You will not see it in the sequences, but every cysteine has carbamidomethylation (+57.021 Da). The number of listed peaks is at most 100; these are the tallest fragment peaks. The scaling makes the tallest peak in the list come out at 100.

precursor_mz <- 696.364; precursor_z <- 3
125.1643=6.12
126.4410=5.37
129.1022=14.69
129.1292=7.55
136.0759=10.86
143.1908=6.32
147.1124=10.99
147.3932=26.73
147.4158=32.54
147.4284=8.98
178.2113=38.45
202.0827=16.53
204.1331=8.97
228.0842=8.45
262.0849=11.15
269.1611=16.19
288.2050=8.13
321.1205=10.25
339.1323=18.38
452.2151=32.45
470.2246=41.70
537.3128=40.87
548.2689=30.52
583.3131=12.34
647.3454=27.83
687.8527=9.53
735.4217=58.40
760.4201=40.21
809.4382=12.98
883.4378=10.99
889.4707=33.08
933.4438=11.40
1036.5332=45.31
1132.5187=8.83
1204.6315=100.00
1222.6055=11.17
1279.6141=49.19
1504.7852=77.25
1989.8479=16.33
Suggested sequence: [-17.0265]-QASSLISNVPDKEPTPPPAR (90%)
Elemental formula: C91H147N25O31; Monoisotopic mass: 2086.0695 Da; Matched intensity: 47%; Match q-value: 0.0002; Protein match: Zinc finger CCHC domain-containing protein 8 homolog (LOC113491755, A0A7E5V8V2); Location: 234-253; Measured neutral mass: 2086.070 Da
Labelled peaks:
  202.08 SN internal
  269.16 y5++
  339.13 b4-H2O
  452.22 b5-H2O
  470.22 b5
  537.31 y5
  583.31 b6
  735.42 y7
  809.44 y15++
  883.44 b9
  1204.63 y11
  1504.79 y14

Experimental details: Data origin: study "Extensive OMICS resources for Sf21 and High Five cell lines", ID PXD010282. Species listed for the study: Spodoptera frugiperda and Trichoplusia ni. Experimental condition: strain: High Five; material: cells; extract: tryptic peptides, high pH reversed-phase prefractionated; method: MaxQuant Andromeda peak list, HCD FTMS. Digestion protease: trypsin. These are deconvoluted peaks, so an ion of higher charge, the precursor included, can appear at its 1+ m/z.